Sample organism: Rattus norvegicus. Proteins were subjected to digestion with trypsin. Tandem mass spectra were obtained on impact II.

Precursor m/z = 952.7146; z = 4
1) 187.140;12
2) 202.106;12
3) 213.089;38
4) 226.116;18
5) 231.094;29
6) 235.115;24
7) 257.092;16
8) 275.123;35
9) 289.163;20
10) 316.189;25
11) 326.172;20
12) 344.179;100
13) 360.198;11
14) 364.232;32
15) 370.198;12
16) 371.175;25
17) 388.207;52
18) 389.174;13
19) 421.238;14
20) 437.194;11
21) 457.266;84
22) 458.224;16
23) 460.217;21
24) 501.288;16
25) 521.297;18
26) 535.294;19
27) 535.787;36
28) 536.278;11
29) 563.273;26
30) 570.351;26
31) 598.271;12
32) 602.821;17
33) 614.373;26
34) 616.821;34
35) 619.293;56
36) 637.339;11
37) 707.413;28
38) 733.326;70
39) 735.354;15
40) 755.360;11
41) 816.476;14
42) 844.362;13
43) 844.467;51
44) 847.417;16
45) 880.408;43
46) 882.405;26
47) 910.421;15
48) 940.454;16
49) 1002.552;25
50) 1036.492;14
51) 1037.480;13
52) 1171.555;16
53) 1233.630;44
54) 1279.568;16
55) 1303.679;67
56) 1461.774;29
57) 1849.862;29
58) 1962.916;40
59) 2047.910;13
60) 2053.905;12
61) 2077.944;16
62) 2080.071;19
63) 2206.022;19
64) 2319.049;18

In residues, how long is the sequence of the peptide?
Its length is 33 residues.

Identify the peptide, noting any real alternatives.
{"(ac)-STLLIHHPQYAWLQDLGLREDNEGVFNGSWGGR": "99%"}

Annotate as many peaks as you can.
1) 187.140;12 [n/a]
2) 202.106;12 [n/a]
3) 213.089;38 [b2-H2O]
4) 226.116;18 [n/a]
5) 231.094;29 [b2]
6) 235.115;24 [n/a]
7) 257.092;16 [n/a]
8) 275.123;35 [int(HH)]
9) 289.163;20 [y3]
10) 316.189;25 [a3]
11) 326.172;20 [b3-H2O]
12) 344.179;100 [b3]
13) 360.198;11 [n/a]
14) 364.232;32 [int(LIH)]
15) 370.198;12 [n/a]
16) 371.175;25 [n/a]
17) 388.207;52 [int(IHH)]
18) 389.174;13 [n/a]
19) 421.238;14 [n/a]
20) 437.194;11 [n/a]
21) 457.266;84 [b4]
22) 458.224;16 [y4-NH3]
23) 460.217;21 [int(PQYA)]
24) 501.288;16 [int(LIHH)]
25) 521.297;18 [n/a]
26) 535.294;19 [b9++]
27) 535.787;36 [n/a]
28) 536.278;11 [n/a]
29) 563.273;26 [n/a]
30) 570.351;26 [b5]
31) 598.271;12 [n/a]
32) 602.821;17 [n/a]
33) 614.373;26 [n/a]
34) 616.821;34 [b10++]
35) 619.293;56 [y6]
36) 637.339;11 [n/a]
37) 707.413;28 [b6]
38) 733.326;70 [y7]
39) 735.354;15 [n/a]
40) 755.360;11 [n/a]
41) 816.476;14 [a7]
42) 844.362;13 [n/a]
43) 844.467;51 [b7]
44) 847.417;16 [n/a]
45) 880.408;43 [y8]
46) 882.405;26 [n/a]
47) 910.421;15 [n/a]
48) 940.454;16 [n/a]
49) 1002.552;25 [n/a]
50) 1036.492;14 [y10]
51) 1037.480;13 [n/a]
52) 1171.555;16 [n/a]
53) 1233.630;44 [n/a]
54) 1279.568;16 [y12]
55) 1303.679;67 [b11]
56) 1461.774;29 [n/a]
57) 1849.862;29 [y17]
58) 1962.916;40 [y18]
59) 2047.910;13 [n/a]
60) 2053.905;12 [n/a]
61) 2077.944;16 [y19]
62) 2080.071;19 [n/a]
63) 2206.022;19 [y20]
64) 2319.049;18 [n/a]

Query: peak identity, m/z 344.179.
m/z 344.179 is identified as b3, representing the first 3 residues (STL), charge 1+.

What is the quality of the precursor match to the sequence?
Calc. m/z 952.7211, error -6.8 ppm.

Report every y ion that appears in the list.
y3, y6, y7, y8, y10, y12, y17, y18, y19 and y20.

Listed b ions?
b2, b3, b4, b5, b6, b7, b9, b10 and b11.